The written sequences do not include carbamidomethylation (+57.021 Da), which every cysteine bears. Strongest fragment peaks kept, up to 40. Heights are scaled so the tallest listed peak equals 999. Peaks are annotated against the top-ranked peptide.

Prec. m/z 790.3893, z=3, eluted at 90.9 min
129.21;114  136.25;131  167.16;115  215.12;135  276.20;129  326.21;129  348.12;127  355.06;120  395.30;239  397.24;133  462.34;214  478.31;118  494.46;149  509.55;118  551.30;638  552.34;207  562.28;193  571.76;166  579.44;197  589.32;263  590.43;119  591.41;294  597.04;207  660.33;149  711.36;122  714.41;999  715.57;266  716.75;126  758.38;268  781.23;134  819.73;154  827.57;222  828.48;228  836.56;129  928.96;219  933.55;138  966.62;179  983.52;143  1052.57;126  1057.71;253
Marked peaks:
| m/z | ion |
|---|---|
| 395.30 | y3 |
| 494.46 | y4 |
| 551.30 | y5 |
| 714.41 | y6 |
| 827.57 | y7 |
| 1057.71 | y9 |
| 276.20 | b2 |
| 591.41 | b5 |
| 828.48 | b14²⁺ |
| 819.73 | b14-H2O²⁺ |
| 136.25 | imm. Y |
| 552.34 | y5 13C |
| 715.57 | y6 13C |
Putative peptide: FKVTDQSFDMIETLYGVGYR
Match confidence: probable
Competing matches: none
Elemental formula: C108H161N25O33S | Explained intensity: 48% | Backbone bonds with an ion: 8 of 19 | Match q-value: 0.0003 | Protein: Transcriptional regulatory protein ChvI (chvI, A0A1S1P5R7) | Precursor neutral mass: 2368.146 Da | Stretches of unproven order: F1-K2, V3-D5, Q6-I11, E12-T13, G18-R20

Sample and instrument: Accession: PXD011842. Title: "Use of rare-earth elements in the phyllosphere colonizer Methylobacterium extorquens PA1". The sample comes from Methylorubrum extorquens PA1. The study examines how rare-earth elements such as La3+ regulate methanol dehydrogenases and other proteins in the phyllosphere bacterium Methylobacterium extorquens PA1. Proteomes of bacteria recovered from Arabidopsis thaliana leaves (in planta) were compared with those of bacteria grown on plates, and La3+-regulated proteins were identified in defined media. Sample details: strain: PA1; material: bacterial cells. The proteins underwent trypsin digestion. Acquisition: HCD on Orbitrap Fusion. Low-resolution MS/MS; allow 0.5 m/z on fragment masses.